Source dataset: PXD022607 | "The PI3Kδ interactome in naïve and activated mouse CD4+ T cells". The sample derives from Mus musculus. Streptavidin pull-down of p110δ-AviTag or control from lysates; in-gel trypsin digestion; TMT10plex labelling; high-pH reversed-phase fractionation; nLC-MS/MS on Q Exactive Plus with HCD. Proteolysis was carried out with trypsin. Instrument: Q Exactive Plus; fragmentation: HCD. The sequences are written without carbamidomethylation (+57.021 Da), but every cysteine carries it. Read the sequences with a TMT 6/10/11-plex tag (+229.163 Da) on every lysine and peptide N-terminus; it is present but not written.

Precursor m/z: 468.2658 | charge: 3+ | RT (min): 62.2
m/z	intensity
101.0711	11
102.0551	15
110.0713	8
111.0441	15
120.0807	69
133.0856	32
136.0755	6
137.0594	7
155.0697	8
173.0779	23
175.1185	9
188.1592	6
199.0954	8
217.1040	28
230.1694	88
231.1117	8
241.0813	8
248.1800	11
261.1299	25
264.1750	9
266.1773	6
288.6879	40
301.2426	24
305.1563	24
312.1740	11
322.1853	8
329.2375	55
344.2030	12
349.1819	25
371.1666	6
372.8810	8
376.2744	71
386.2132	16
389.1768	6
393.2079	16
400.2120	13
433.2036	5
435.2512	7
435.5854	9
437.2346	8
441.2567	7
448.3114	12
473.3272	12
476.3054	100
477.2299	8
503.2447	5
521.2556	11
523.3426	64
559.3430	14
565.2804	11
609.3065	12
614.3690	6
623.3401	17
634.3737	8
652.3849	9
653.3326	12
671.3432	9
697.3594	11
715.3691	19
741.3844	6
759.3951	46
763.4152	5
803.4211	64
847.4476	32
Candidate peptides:
  VFM[Oxidation]QEFK: 99%
Elemental formula: C60[13C]8H105N11[15N]2O16S
Error: +1.7 ppm
Explained intensity: 44%
Backbone bonds with an ion: 6 of 6
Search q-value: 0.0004
Order not fixed by the main ion series: none
Matched peaks:
376.2744 → y1
523.3426 → y2
652.3849 → y3
329.2375 → b1
476.3054 → b2
623.3401 → b3
634.3737 → y3-H2O
763.4152 → y4-NH3
559.3430 → b3-CH4SO
301.2426 → a1
448.3114 → a2
101.0711 → imm(Q)
102.0551 → imm(E)
120.0807 → imm(F)
230.1694 → whole tag